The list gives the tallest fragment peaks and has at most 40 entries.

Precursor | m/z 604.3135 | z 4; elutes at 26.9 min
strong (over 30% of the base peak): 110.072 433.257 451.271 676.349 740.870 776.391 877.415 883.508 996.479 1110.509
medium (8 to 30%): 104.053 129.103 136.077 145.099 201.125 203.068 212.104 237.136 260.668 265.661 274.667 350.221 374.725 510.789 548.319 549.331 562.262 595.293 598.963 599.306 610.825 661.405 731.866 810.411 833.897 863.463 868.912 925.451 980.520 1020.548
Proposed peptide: HVITPLSDAEMAEHPDQALLAR
How sure: near certain
Elemental formula: C104H168N30O34S; Theoretical neutral mass: 2413.2060 Da; Share of listed intensity explained: 75%; Precursor neutral mass: 2413.225 Da; Residues whose order the peaks leave open: H1-V2, A12-E13, P15-R22
Peak identities:
mz,ion
104.05,M immonium
110.07,H immonium
201.13,internal LS
203.07,internal SD
237.14,b2
265.66,b5-H2O²⁺
274.67,b5²⁺
350.22,b3
374.73,b7²⁺
433.26,b4-H2O
451.27,b4
510.79,y9²⁺
548.32,b5
610.83,y11²⁺
661.41,b6
676.35,y12²⁺
731.87,y13-H2O²⁺
740.87,y13²⁺
776.39,y14²⁺
833.90,y15²⁺
863.46,b8
868.91,y16-NH3²⁺
877.42,y16²⁺
883.51,y8
925.45,y17-NH3²⁺
1020.55,y9

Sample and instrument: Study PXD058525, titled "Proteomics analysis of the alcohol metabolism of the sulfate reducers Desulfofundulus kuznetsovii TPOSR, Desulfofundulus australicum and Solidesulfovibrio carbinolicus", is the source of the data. Sample conditions: material: cells; genotype: wild type; treatment: electron donor: ethanol; dose: 20 mM; medium: sulfate basal medium with cobalt and vitamin B12; time: mid-exponential phase. Proteolytic enzyme: trypsin. Recorded with HCD fragmentation (instrument: Orbitrap Exploris 480).